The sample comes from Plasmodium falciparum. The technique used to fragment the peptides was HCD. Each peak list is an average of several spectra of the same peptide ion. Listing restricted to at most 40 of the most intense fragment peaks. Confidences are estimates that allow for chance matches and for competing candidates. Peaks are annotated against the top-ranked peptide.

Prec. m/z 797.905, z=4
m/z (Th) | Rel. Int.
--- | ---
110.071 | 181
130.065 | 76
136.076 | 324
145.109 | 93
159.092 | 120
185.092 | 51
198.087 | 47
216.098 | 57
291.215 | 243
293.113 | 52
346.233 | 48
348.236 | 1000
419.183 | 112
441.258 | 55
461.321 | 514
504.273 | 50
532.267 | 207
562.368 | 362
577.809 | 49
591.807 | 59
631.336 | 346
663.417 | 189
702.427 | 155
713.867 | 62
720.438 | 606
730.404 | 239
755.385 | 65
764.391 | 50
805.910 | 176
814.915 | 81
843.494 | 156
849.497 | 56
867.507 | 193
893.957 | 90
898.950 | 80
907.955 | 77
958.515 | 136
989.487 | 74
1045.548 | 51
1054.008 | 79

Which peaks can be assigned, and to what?
291.215 y1, 348.236 y2, 461.321 y3, 562.368 y4, 663.417 y5, 720.438 y6, 867.507 y7, 419.183 b2, 532.267 b3, 631.336 b4, 730.404 b5, 843.494 b6, 958.515 b7, 1045.548 b8, 591.807 b9++, 713.867 b11++, 764.391 b12++, 814.915 b13++, 907.955 b14++, 989.487 b15++, 1054.008 b16++, 702.427 y6-H2O, 849.497 y7-H2O, 755.385 b12-H2O++, 805.910 b13-H2O++, 898.950 b14-H2O++, 504.273 a3, 198.087 int NT-H2O, 216.098 int NT, 293.113 int YE, 110.071 imm. H, 136.076 imm. Y, 159.092 imm. W, 145.109 whole tag

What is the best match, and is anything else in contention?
{"(itraq4)-NC(cam)IVVIDSHPFTTWYENTFGTTLGK(itraq4)": "secure, 99%"}

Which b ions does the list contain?
b2, b3, b4, b5, b6, b7, b8, b9, b11, b12, b13, b14, b15 and b16.

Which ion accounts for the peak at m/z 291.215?
Peak m/z 291.215 -> y1: the last residue (K), charge 1+.

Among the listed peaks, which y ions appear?
y1, y2, y3, y4, y5, y6 and y7.